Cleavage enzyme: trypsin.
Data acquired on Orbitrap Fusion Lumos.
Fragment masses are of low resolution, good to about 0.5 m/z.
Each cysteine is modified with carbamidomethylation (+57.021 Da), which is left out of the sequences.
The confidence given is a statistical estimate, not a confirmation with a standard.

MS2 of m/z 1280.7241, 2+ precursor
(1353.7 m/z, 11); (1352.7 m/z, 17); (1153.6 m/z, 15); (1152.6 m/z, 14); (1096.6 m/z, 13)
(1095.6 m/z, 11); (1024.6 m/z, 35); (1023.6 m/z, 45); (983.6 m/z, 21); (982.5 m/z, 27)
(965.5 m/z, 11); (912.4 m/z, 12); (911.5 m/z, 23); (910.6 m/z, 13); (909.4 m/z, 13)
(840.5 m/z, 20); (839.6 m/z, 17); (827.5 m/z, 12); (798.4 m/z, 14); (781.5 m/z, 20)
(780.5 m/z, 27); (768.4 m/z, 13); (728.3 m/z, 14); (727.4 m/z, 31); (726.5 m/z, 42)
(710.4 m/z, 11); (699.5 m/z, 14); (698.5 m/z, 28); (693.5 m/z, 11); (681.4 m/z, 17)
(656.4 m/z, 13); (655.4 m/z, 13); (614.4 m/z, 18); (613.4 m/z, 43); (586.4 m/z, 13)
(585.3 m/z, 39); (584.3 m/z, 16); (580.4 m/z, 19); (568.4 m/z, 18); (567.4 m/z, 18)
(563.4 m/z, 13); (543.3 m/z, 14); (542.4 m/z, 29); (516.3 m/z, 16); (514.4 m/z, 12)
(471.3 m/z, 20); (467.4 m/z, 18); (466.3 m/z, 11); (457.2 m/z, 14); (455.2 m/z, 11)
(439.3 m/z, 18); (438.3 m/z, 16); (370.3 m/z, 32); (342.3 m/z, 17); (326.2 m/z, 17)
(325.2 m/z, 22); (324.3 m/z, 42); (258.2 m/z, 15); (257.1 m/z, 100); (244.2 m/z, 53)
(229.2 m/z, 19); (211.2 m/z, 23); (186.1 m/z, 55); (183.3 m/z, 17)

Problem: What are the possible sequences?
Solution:
#1 NAALPILFAALLAEEPVEIQNVPK - 0.99

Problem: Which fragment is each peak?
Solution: 244.2: y2, 457.2: y4, 585.3: y5, 698.5: y6, 827.5: y7, 1023.6: y9, 1152.6: y10, 1352.7: y12, 186.1: b2, 257.1: b3, 370.3: b4, 467.4: b5, 580.4: b6, 693.5: b7, 840.5: b8, 911.5: b9, 982.5: b10, 1095.6: b11, 567.4: y5-H2O, 563.4: b6-NH3, 965.5: b10-NH3, 229.2: a3, 342.3: a4, 439.3: a5 or y4-H2O, 586.4: y5 isotope, 699.5: y6 isotope, 912.4: b9 isotope, 983.6: b10 isotope, 1024.6: y9 isotope, 1353.7: y12 isotope